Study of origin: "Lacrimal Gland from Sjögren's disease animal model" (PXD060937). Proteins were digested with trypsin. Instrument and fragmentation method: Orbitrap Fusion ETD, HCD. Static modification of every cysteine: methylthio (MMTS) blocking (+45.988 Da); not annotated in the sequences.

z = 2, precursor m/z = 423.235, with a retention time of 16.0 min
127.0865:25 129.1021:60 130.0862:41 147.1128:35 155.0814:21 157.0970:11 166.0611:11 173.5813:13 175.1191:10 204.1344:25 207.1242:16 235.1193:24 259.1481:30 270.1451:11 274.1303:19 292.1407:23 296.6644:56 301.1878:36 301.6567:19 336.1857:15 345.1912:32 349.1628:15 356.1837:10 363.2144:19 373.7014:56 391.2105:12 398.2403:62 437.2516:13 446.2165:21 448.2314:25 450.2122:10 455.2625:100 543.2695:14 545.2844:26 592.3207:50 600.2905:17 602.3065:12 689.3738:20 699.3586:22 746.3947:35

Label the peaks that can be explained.
y1 147.1128; y2 204.1344; y3 301.1878; y4 398.2403; y5 455.2625; y6 592.3207; y6^2+ 296.6644; y7 689.3738; y7^2+ 345.1912; y8 746.3947; y8^2+ 373.7014; b2 157.0970; b4 391.2105; b5 448.2314; b6 545.2844; b8 699.3586; y1-NH3 130.0862; a2 129.1021; a4 363.2144; internal-GP-CO 127.0865; internal-GP 155.0814; internal-PH-CO 207.1242; internal-PH 235.1193; internal-GPH 292.1407; internal-GPHG 349.1628; internal-PHGPPG 543.2695

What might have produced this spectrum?
VGPHGPPGK, almost certain, 99%

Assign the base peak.
For m/z 455.2625, the assignment is y5: the last 5 residues (GPPGK), charge 1+.